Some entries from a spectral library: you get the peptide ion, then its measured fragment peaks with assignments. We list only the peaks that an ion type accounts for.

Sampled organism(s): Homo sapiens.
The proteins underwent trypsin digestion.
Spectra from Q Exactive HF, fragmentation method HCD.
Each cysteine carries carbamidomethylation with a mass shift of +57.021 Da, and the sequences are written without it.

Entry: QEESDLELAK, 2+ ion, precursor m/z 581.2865
84.045: I = 46 = imm E-H2O
84.081: I = 55 = imm K-NH3
86.097: I = 100 = imm L/I
101.071: I = 19 = a1
102.055: I = 49 = imm E
129.102: I = 74 = y1-H2O
130.086: I = 39 = y1-NH3
147.113: I = 79 = y1
200.139: I = 9 = y2-H2O
218.150: I = 39 = y2
230.114: I = 13 = a2
240.098: I = 11 = b2-H2O
241.082: I = 38 = b2-NH3
243.134: I = 10 = int(LE)
258.109: I = 9 = b2
331.235: I = 29 = y3
370.125: I = 12 = b3-NH3
445.194: I = 7 = int(ESDL)
460.278: I = 19 = y4
571.201: I = 13 = b5-H2O
572.281: I = 74 = precursor-H2O++
573.362: I = 22 = y5
684.281: I = 6 = b6-H2O
688.391: I = 21 = y6
775.420: I = 37 = y7
813.324: I = 25 = b7-H2O
886.455: I = 11 = y8-H2O
904.462: I = 25 = y8
926.409: I = 10 = b8-H2O
997.456: I = 7 = b9-H2O
1033.509: I = 8 = y9
Match probability: 0.99

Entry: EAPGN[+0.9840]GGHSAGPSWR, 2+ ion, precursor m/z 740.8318
110.072: I = 7 = imm H
155.081: I = 5 = int(PG)
173.092: I = 7 = a2
175.119: I = 10 = y1
201.087: I = 4 = b2
270.109: I = 6 = int(PGN[+0.9840])
327.132: I = 3 = int(PGN[+0.9840]G)
449.222: I = 3 = y8++
506.244: I = 10 = y10++
521.213: I = 5 = int(PGN[+0.9840]GGH)
545.284: I = 6 = y4
555.239: I = 4 = y11-NH3++
563.756: I = 16 = y11++
592.264: I = 10 = y12++
602.306: I = 13 = y5
631.786: I = 14 = y13-H2O++
640.792: I = 100 = y13++
673.342: I = 11 = y6
676.307: I = 6 = y14++
731.829: I = 21 = precursor-H2O++
732.328: I = 22 = precursor-H2O++ M+1
760.374: I = 19 = y7
897.436: I = 5 = y8
954.450: I = 6 = y9
1011.482: I = 8 = y10
1126.505: I = 7 = y11
1183.526: I = 7 = y12
1280.583: I = 6 = y13
Match probability: 0.99

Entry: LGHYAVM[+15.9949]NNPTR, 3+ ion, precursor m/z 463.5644
110.072: I = 100 = imm H
112.087: I = 13 = imm R-NH3
136.076: I = 79 = imm Y
143.118: I = 14 = a2
158.092: I = 14 = y1-NH3
175.119: I = 96 = y1
187.112: I = 15 = y3++
308.171: I = 18 = b3
373.220: I = 81 = y3
471.239: I = 14 = b4
487.262: I = 13 = y4
542.274: I = 33 = b5
601.306: I = 22 = y5
641.343: I = 32 = b6
Match probability: 0.99